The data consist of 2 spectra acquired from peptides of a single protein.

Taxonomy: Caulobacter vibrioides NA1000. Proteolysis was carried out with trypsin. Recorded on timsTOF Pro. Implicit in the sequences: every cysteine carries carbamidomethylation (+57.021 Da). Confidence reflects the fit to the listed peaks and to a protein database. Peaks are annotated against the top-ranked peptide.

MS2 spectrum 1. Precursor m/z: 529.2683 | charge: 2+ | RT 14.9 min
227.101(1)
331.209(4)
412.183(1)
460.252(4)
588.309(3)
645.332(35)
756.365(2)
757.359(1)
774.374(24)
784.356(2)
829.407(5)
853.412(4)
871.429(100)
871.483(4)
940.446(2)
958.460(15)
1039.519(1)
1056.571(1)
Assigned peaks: 331.209 = y3, 460.252 = y4, 588.309 = y5, 645.332 = y6, 774.374 = y7, 871.429 = y8, 958.460 = y9, 756.365 = y7-H2O, 853.412 = y8-H2O, 940.446 = y9-H2O, 227.101 = int PE, 412.183 = int PEGQ
Interpretation: VSPEGQEGVR
Reliability: very high

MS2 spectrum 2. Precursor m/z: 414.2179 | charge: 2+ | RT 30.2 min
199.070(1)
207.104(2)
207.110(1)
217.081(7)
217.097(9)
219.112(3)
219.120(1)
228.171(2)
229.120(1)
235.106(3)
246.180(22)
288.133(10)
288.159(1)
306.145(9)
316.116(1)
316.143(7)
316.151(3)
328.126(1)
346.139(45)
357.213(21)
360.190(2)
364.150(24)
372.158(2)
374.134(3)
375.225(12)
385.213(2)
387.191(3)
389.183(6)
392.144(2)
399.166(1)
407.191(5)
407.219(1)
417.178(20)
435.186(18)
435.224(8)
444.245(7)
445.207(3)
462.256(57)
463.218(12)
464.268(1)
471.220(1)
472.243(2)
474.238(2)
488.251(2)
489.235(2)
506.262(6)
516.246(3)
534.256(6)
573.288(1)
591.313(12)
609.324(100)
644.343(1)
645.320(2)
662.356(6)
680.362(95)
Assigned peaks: 246.180 = y2, 375.225 = y3, 462.256 = y4, 609.324 = y5, 680.362 = y6, 219.112 = b2, 228.171 = y2-H2O, 357.213 = y3-H2O, 444.245 = y4-H2O, 591.313 = y5-H2O, 662.356 = y6-H2O, 199.070 = int SE-H2O, 217.081 = int SE, 217.097 = int FS-H2O, 229.120 = int EV, 235.106 = int FS, 288.133 = int AFS-H2O, 306.145 = int AFS, 316.151 = int SEV, 346.139 = int FSE-H2O, 364.150 = int FSE, 435.186 = int AFSE, 463.218 = int FSEV
Interpretation: FAFSEVK
Reliability: very high

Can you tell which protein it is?
Methylglutaconyl-CoA hydratase (CCNA_02251, A0A0H3CA75).

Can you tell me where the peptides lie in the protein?
FAFSEVK (149-155), VSPEGQEGVR (258-267).

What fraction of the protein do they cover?
The peptides cover 17 of the 279 residues, i.e. 6%.